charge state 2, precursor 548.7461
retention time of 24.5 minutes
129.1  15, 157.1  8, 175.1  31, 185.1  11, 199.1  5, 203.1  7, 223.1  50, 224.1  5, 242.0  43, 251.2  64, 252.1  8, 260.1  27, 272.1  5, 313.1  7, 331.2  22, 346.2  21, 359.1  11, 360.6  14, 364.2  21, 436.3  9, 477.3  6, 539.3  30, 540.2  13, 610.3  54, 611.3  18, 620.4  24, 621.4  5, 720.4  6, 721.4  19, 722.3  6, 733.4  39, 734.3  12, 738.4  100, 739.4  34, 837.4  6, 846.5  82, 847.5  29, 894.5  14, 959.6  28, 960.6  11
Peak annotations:
436.3 → y3 +FNR
539.3 → y4 +C
610.3 → y5 +A
738.4 → y6 +Q
837.4 → y7 +V
894.5 → y8 +G
203.1 → b2 +DS
260.1 → b3 +G
359.1 → b4 +V
157.1 → y1-H2O
272.1 → y2-NH3
720.4 → y6-H2O
721.4 → y6-NH3
185.1 → b2-H2O
242.0 → b3-H2O
331.2 → a4
175.1 → a2 or y1
540.2 → y4 13C
611.3 → y5 13C
722.3 → y6-NH3 13C
739.4 → y6 13C
Plausible peptides:
1) DSGVQACFNR, very high, 99%
Modified residues: none; Molecular formula: C44H69N15O16S; Cleavages seen: 6 of 9; Protein's organism: Mus musculus; Order not shown by the fragments: D1-S2, F8-R10

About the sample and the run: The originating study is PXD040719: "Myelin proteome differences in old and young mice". Sample origin: Mus musculus. Experimental condition: strain: C57BL/6J; material: sciatic nerve myelin fraction (pooled nerves); extract: myelin isolated by sucrose gradient ultracentrifugation. The digestion used trypsin. Instrument used: Orbitrap Fusion Lumos. Fragmentation used: HCD. The fragment scans are low resolution (about ±0.5 m/z).